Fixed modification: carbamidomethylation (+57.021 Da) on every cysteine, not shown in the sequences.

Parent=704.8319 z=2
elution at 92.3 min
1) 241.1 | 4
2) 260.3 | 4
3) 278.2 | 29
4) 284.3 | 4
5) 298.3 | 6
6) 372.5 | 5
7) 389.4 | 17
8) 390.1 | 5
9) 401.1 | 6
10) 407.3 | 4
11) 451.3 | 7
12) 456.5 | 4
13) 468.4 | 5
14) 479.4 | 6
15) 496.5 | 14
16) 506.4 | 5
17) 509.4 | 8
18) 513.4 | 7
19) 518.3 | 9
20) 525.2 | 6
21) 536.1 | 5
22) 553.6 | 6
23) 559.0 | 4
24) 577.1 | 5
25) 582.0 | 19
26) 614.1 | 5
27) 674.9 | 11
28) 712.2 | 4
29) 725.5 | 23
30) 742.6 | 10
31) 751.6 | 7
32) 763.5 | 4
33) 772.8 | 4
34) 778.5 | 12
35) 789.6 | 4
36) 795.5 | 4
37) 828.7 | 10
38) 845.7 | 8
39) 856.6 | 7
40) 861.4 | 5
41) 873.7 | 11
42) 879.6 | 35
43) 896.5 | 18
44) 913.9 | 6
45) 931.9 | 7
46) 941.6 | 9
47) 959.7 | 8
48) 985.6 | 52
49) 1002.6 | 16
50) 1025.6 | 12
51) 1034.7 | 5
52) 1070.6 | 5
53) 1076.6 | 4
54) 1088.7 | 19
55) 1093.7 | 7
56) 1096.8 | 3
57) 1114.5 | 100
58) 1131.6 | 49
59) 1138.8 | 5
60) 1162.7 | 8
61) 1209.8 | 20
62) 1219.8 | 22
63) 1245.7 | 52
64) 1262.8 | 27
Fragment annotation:
| m/z | ion |
|---|---|
| 260.3 | y2-H2O |
| 278.2 | y2 |
| 389.4 | y3-H2O or y6-H2O²⁺ |
| 407.3 | y3 |
| 496.5 | b4-NH3 |
| 518.3 | y4-H2O |
| 725.5 | b6-NH3 |
| 742.6 | b6 |
| 778.5 | y6-NH3 |
| 795.5 | y6 |
| 845.7 | a7 |
| 856.6 | b7-NH3 |
| 873.7 | b7 |
| 879.6 | y7-NH3 |
| 896.5 | y7 |
| 985.6 | b8-NH3 |
| 1002.6 | b8 |
| 1025.6 | y8 |
| 1131.6 | b9 |
| 1138.8 | y9 |
| 1209.8 | y10 |
| 1245.7 | b10-NH3 |
| 1262.8 | b10 |
Suggested sequence: [+43.0058]-RALETQMEEMK, probability 90%
PTMs: carbamylation on the N-terminus
Monoisotopic mass: 1407.6486 Da
Precursor mass error: +0.4 ppm
Share of listed intensity explained: 54%
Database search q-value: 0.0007
Source protein: Myosin-11 (MYH11, P35749)
Residues: 1535-1545
Organism: Homo sapiens
Order taken from the database: none

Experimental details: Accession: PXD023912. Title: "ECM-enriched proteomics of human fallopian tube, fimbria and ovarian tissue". Species sampled: Homo sapiens. Experimental condition: material: fimbria; clinical group: healthy; extract: ECM-enriched fraction. Protease for the digest: trypsin. Mass spectrometer used: Q Exactive. Expect fragment mass errors of up to 0.5 m/z.